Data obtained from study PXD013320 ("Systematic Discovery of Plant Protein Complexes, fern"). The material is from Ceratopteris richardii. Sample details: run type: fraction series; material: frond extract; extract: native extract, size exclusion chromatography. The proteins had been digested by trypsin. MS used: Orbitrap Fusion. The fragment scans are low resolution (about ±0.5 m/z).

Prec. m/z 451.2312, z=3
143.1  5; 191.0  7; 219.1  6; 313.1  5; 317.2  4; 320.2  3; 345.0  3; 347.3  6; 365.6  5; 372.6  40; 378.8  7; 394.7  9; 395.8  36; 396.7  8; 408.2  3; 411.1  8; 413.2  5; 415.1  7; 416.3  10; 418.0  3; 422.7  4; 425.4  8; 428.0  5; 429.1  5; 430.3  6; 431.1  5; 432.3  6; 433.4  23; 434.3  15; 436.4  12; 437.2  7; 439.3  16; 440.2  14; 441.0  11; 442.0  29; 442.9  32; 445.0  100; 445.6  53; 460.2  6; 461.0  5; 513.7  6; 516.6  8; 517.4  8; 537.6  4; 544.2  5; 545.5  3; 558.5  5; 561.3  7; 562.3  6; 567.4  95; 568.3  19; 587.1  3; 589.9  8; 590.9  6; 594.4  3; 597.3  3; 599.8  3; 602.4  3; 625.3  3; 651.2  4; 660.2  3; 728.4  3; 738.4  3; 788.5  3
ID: SMTLEPPGAHGVR
Estimated probability: 90%
PTMs: none
Elemental formula: C57H94N18O18S
Calculated mass: 1350.6714 Da
Mass error: +0.3 ppm
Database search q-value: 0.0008
Taxon: Ceratopteris richardii
Order taken from the database: S1-M2, P7-A9, H10-R13
Peak labels: 191.0 a2, 219.1 b2, 320.2 b3, 347.3 y7++, 395.8 y8++, 433.4 b4, 442.9 b9++, 445.6 prec-H2O+++, 567.4 y11++